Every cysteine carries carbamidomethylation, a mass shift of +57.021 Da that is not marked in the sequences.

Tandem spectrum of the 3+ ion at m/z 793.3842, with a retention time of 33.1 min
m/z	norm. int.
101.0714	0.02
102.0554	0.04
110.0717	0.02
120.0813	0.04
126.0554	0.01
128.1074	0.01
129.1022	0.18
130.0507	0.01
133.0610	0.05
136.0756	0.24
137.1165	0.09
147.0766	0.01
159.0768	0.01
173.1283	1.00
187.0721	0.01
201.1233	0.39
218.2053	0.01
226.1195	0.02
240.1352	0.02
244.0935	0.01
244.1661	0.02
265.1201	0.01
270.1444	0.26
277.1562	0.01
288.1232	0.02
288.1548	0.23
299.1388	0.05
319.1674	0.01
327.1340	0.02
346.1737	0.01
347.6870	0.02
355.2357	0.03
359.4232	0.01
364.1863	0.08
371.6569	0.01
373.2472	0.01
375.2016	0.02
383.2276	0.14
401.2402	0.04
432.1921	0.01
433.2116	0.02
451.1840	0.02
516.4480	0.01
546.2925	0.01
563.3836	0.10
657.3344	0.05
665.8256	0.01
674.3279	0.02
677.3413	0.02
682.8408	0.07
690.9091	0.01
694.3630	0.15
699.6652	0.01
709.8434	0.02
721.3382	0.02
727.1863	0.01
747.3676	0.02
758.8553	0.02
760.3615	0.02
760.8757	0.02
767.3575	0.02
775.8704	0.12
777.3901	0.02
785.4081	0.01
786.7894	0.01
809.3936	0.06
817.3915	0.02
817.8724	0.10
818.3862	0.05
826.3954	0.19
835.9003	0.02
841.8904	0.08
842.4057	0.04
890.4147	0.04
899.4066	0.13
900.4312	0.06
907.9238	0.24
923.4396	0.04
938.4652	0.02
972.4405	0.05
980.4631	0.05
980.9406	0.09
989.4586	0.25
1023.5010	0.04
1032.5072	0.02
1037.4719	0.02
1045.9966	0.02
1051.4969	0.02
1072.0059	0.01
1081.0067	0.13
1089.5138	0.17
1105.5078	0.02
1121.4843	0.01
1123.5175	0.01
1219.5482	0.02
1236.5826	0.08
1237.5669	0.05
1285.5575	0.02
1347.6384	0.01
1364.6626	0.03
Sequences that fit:
1) SISLYYTGEKGQNQDYRGGKN - 0.99
Molecular formula: C102H156N30O36
Error: +0.4 ppm
Share of listed intensity explained: 76%
Bonds covered: 14 of 20
Protein's organism: Homo sapiens
Stretches of unproven order: S1-I2, G11-Q12, N13-Q14, Y16-R17, G18-K20
Explained peaks: Imm-Q = 101.0714 | Imm-E = 102.0554 | y(1) = 133.0610 | Imm-Y = 136.0756 | TG internal = 159.0768 | a(2) = 173.1283 | GE internal = 187.0721 | b(2) = 201.1233 | QD internal = 244.0935 | YT internal = 265.1201 | b(3)-H2O = 270.1444 | LY internal = 277.1562 | b(3) = 288.1548 | YY-CO internal = 299.1388 | YY internal = 327.1340 | SLY-H2O internal = 346.1737 | y(6)++ = 347.6870 | SLY internal = 364.1863 | a(4) = 373.2472 | y(4) = 375.2016 | b(4)-H2O = 383.2276 | b(4) = 401.2402 | YTGE internal = 451.1840 | b(5)-H2O = 546.2925 | y(12)-NH3++ = 674.3279 | y(6)-NH3 = 677.3413 | y(12)++ = 682.8408 | y(6) = 694.3630 | y(13)++ = 747.3676 | y(14)-NH3++ = 767.3575 | y(14)++ = 775.8704 | y(7) = 809.3936 | y(15)-H2O++ = 817.3915 | y(15)-NH3++ = 817.8724 | y(15)++ = 826.3954 | y(16)-NH3++ = 899.4066 | y(16)++ = 907.9238 | y(17)-H2O++ = 980.4631 | y(17)-NH3++ = 980.9406 | y(17)++ = 989.4586 | y(18)-NH3++ = 1037.4719 | y(18)++ = 1045.9966 | y(9) = 1051.4969 | y(19)-NH3++ = 1081.0067 | y(19)++ = 1089.5138 | y(11)-NH3 = 1219.5482 | y(11) = 1236.5826 | y(12)-NH3 = 1347.6384 | y(12) = 1364.6626

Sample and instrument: This sample is of Homo sapiens origin. Experimental condition: strain: MCF-7; material: cell lysate; method: SILAC, Q Exactive; silac pair: MCF-7 vs MCF-7 control. Tandem mass spectra were obtained by HCD.